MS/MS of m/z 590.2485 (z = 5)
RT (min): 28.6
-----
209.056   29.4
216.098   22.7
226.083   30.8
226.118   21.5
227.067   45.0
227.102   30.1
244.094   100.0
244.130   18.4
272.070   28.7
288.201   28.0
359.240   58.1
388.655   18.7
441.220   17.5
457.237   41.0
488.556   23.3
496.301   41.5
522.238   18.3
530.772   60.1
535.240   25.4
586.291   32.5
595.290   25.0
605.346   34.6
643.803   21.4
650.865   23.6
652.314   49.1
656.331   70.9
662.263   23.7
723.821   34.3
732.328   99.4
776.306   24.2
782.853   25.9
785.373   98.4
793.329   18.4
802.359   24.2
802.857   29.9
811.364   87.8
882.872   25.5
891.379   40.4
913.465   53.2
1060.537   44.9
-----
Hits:
  DQEC(cam)DKFNQC(cam)GTC(cam)NEFKEC(cam)HAIR as its M+1 isotope (90%)
Modifications: carbamidomethylation on C4, carbamidomethylation on C10, carbamidomethylation on C13 and carbamidomethylation on C19
Molecular formula: C118H180N38O43S4
Theoretical neutral mass: 2945.1949 Da
Explained intensity: 81%
Bonds covered: 14 of 22
Observed mass: 2946.206 Da (M+1 peak)
Interpreted peaks:
-----
209.056   29.4 ?
216.098   22.7 a2
226.083   30.8 b2-H2O
226.118   21.5 ?
227.067   45.0 b2-NH3
227.102   30.1 ?
244.094   100.0 b2
244.130   18.4 internal DK
272.070   28.7 ?
288.201   28.0 y2
359.240   58.1 y3
388.655   18.7 ?
441.220   17.5 ?
457.237   41.0 y7²⁺
488.556   23.3 y11³⁺
496.301   41.5 y4
522.238   18.3 y12³⁺
530.772   60.1 y8²⁺
535.240   25.4 ?
586.291   32.5 y9-H2O²⁺
595.290   25.0 y9²⁺
605.346   34.6 ?
643.803   21.4 y10-NH3²⁺
650.865   23.6 ?
652.314   49.1 y10²⁺
656.331   70.9 y5
662.263   23.7 ?
723.821   34.3 y11-NH3²⁺
732.328   99.4 y11²⁺
776.306   24.2 ?
782.853   25.9 y12²⁺
785.373   98.4 y6
793.329   18.4 ?
802.359   24.2 y13-H2O²⁺
802.857   29.9 y13-NH3²⁺
811.364   87.8 y13²⁺
882.872   25.5 y14-NH3²⁺
891.379   40.4 y14²⁺
913.465   53.2 y7
1060.537   44.9 y8
-----

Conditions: The origin of the sample is Homo sapiens. Conditions of this sample: strain: primary adipose-derived stem cells; medium: StemPro E8 serum- and albumin-free medium; time: 24 h preconditioning; method: nanoUPLC C18 reversed phase, Q Exactive Plus, positive mode, label-free. Enzyme: trypsin. Precursors were fragmented using HCD.